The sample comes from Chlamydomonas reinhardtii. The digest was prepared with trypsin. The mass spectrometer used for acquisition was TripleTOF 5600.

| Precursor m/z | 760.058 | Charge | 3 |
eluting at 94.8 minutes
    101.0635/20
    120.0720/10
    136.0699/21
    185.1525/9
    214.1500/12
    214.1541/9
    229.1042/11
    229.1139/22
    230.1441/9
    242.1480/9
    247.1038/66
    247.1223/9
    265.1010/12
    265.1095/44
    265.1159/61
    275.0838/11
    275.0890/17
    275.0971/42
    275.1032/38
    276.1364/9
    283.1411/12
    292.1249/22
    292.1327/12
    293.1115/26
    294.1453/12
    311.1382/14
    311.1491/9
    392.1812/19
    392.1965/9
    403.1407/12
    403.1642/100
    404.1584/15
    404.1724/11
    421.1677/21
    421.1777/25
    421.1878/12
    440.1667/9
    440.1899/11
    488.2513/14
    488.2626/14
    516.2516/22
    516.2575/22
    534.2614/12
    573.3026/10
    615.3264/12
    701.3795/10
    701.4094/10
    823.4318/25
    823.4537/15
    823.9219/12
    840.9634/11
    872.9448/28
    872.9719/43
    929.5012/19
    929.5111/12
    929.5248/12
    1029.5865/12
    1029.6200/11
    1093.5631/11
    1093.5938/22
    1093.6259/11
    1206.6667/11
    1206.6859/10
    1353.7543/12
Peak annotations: y2 = 294.1453; y10 = 1093.5631; y15++ = 872.9448; y16++ = 929.5012; b2 = 293.1115; b3 = 421.1677; b4 = 534.2614; y2-H2O = 276.1364; y6-CH4SO = 701.3795; b2-H2O = 275.1032; b3-H2O = 403.1642; b4-H2O = 516.2516; a2 = 265.1159; int VEY = 392.1812
Peptide call: EYQIVEYFLGSALKDEVM[Oxidation]K (highly likely)
PTMs: oxidation on M18
Monoisotopic mass: 2277.1239 Da
Matched intensity: 32%
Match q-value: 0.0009
Observed mass: 2277.152 Da
Order not fixed by the main ion series: E1-Y2, V5-L9, G10-V17, M18-K19